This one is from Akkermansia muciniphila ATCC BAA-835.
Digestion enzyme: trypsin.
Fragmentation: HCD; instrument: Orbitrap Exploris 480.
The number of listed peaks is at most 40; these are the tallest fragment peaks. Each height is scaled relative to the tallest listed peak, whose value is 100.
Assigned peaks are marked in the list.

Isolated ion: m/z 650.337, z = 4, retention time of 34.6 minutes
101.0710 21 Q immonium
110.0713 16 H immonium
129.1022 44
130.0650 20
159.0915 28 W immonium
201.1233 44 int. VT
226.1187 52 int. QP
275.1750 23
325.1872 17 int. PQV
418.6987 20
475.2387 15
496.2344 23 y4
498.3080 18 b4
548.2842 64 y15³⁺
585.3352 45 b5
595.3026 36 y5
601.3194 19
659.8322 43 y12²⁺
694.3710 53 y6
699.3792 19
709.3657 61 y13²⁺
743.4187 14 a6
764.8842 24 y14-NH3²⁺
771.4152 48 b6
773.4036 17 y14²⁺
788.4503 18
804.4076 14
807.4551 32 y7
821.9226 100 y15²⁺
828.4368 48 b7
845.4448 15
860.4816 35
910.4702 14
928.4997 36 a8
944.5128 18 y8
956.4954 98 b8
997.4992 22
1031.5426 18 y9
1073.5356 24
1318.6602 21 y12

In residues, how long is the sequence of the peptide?
23 residues.

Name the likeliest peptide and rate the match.
LREVSWGQPQVTDASHLVVFCAR
Conf.: near certain

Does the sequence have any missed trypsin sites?
Yes; the enzyme missed 1, after R2.

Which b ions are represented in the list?
b4, b5, b6, b7 and b8.

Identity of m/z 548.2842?
That peak, m/z 548.2842, is y15³⁺: the last 15 residues (PQVTDASHLVVFCAR), charge 3+.